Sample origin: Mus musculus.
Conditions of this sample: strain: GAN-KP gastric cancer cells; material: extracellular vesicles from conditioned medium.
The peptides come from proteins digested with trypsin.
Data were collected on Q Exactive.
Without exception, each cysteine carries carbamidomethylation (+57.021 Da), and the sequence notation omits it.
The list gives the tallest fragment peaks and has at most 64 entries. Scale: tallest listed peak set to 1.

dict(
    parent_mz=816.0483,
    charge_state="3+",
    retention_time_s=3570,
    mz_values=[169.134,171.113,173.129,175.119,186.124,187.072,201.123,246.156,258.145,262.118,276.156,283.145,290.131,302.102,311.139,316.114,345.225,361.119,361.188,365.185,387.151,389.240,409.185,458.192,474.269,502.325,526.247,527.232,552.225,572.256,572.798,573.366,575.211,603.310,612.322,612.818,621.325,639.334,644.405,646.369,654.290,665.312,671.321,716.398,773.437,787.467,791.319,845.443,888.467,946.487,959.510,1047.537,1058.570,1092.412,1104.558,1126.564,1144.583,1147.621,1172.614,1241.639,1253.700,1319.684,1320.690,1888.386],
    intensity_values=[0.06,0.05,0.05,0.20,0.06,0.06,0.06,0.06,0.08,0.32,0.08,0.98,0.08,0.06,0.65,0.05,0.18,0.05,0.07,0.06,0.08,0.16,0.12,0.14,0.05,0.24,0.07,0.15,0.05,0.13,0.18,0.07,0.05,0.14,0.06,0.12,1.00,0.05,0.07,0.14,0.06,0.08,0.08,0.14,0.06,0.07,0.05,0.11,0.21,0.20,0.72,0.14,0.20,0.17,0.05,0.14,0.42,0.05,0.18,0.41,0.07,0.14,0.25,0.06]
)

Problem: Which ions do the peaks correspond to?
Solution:
- y1, 175.119
- y3, 345.225
- y4, 474.269
- y5, 603.310
- y6, 716.398
- y7, 845.443
- y8, 946.487
- y9, 1047.537
- y10, 1144.583
- y10²⁺, 572.798
- y11, 1241.639
- y11²⁺, 621.325
- b6, 791.319
- b9, 1092.412
- y10-H2O, 1126.564
- y11-H2O²⁺, 612.322
- y11-NH3²⁺, 612.818
- a2, 290.131
- GED internal, 302.102
- EEG internal, 316.114
- EAC internal, 361.119
- PPTTEL internal, 639.334

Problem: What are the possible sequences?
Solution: WMEACLGEDLPPTTELEEGLR
Estimated probability: 0.99

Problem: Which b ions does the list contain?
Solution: b6 and b9.

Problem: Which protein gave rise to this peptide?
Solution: Ras GTPase-activating-like protein IQGAP1 (Iqgap1, Q9JKF1), residues 53 to 73 (other genes whose proteins hold it: 1).

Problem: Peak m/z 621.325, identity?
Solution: Identity of m/z 621.325: y11²⁺ - the last 11 residues (PPTTELEEGLR), charge 2+.